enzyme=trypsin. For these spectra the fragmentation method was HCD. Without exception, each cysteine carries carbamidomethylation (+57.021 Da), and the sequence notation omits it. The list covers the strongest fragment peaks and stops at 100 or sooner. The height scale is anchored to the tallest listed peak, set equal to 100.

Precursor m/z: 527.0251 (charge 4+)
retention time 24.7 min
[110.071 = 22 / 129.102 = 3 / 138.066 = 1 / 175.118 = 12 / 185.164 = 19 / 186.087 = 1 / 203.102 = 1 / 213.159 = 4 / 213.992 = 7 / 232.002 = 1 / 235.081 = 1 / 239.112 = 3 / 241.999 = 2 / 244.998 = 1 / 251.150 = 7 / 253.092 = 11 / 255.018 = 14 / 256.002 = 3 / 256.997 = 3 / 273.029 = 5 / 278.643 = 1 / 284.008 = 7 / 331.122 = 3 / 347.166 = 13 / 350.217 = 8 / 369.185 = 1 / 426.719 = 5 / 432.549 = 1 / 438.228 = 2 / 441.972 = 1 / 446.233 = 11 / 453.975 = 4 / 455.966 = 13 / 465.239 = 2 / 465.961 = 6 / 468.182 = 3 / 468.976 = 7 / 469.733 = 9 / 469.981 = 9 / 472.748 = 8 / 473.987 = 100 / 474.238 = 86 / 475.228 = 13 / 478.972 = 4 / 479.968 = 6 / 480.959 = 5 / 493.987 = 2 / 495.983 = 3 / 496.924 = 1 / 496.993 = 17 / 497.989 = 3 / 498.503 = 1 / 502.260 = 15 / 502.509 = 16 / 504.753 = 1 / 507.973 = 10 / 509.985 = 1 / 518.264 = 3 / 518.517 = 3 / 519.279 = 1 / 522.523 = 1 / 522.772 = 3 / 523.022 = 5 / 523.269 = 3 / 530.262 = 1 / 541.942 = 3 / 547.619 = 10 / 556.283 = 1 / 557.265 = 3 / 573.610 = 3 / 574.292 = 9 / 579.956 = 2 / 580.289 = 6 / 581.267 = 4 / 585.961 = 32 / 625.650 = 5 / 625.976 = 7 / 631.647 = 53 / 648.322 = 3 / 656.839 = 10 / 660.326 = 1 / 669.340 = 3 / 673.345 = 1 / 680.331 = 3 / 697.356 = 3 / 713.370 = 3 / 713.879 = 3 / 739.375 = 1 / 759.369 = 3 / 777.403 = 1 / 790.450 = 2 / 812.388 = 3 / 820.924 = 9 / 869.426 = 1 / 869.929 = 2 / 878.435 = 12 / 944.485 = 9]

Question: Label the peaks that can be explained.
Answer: 110.071 (H immonium) | 175.118 (y1) | 185.164 (a2) | 213.159 (b2) | 278.643 (y5-H2O^2) | 331.122 (internal DSQ) | 347.166 (y3) | 350.217 (b3) | 369.185 (internal PRN(+0.98)) | 438.228 (y12^3) | 446.233 (y4) | 465.239 (b4) | 468.182 (internal HDSQ) | 472.748 (y9^2) | 473.987 (y17^4) | 474.238 (y17^4+i) | 502.260 (y18^4) | 502.509 (y18^4+i) | 522.523 (precursor-H2O^4) | 522.772 (precursor-NH3^4) | 523.022 (precursor-NH3^4+i) | 523.269 (precursor-NH3^4+2i) | 530.262 (y10^2) | 547.619 (y15^3) | 556.283 (y5-H2O) | 557.265 (y5-NH3) | 574.292 (y5) | 585.961 (y16^3) | 631.647 (y17^3) | 648.322 (y12-NH3^2) | 656.839 (y12^2) | 669.340 (y18^3) | 680.331 (b6) | 713.370 (y13^2) | 759.369 (y7) | 777.403 (y14^2) | 820.924 (y15^2) | 869.426 (y16-H2O^2) | 869.929 (y16-NH3^2) | 878.435 (y16^2) | 944.485 (y9)

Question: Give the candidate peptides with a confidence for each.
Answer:
1. VLHDSQIPRN(+0.98)GKGQQVGDR	secure